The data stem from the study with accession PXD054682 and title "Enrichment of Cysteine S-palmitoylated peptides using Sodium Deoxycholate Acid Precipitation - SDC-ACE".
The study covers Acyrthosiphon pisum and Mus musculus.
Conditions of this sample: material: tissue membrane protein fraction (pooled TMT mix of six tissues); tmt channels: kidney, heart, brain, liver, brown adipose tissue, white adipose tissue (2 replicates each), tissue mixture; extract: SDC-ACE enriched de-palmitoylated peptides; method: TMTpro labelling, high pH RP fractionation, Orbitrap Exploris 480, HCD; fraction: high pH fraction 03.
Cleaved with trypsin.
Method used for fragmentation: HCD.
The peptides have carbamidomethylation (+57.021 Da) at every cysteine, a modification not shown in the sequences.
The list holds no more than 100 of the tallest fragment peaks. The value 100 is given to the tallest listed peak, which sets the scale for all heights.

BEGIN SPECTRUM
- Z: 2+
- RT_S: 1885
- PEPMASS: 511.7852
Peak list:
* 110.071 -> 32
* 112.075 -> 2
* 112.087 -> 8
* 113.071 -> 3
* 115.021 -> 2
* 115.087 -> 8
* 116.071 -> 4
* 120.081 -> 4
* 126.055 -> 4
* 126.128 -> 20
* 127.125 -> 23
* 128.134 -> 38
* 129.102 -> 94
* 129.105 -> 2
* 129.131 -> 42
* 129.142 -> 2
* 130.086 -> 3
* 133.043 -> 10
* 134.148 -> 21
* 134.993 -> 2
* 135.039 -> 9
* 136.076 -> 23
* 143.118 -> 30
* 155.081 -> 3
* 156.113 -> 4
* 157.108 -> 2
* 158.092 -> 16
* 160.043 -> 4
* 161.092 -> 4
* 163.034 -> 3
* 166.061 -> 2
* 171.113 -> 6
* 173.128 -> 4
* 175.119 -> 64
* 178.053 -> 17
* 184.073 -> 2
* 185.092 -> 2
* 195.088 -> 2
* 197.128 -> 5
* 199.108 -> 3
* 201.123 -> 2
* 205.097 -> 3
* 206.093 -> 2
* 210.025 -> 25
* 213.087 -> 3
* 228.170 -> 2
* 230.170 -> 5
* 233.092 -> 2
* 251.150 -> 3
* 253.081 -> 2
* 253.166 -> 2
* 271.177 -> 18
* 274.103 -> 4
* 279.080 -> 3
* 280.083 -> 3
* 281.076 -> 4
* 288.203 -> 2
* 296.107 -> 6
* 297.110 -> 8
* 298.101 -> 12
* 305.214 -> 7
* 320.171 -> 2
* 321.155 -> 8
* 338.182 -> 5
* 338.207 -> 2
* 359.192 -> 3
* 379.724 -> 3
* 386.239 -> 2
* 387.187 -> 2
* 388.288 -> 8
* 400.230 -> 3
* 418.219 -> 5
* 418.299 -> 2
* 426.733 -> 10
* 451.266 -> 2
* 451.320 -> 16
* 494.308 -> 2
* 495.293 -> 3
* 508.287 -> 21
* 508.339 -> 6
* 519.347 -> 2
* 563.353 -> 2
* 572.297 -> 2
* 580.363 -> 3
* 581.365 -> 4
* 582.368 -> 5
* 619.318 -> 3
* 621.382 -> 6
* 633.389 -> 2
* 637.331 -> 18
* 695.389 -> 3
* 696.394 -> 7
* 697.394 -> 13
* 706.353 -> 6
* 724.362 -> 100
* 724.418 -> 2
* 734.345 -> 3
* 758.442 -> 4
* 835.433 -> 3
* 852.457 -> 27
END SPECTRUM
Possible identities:
  GLKSEGLYR, near certain
Molecular formula: C45H75N13O14
Calculated mass: 1021.5556 Da
Explained intensity: 38%
Protein: Beta-chimaerin (Chn2, Q80XD1)
Position in protein: 169-177
Ions assigned: y6 = 724.362 | y1 = 175.119 | a2 = 143.118 | y7 = 852.457 | Y immonium = 136.076 | y4 = 508.287 | y5 = 637.331 | y1-17 = 158.092 | y7^2 = 426.733 | R-17 immonium = 112.087 | y2-17 = 321.155 | y6-18 = 706.353 | b2 = 171.113 | y2 = 338.182 | y7-17^2 = 418.219 | internal SEG = 274.103 | y7-17 = 835.433 | y5-18 = 619.318 | y1-18 = 157.108 | y2-18 = 320.171 | y3 = 451.266 | internal SEGL = 387.187 | b4 = 386.239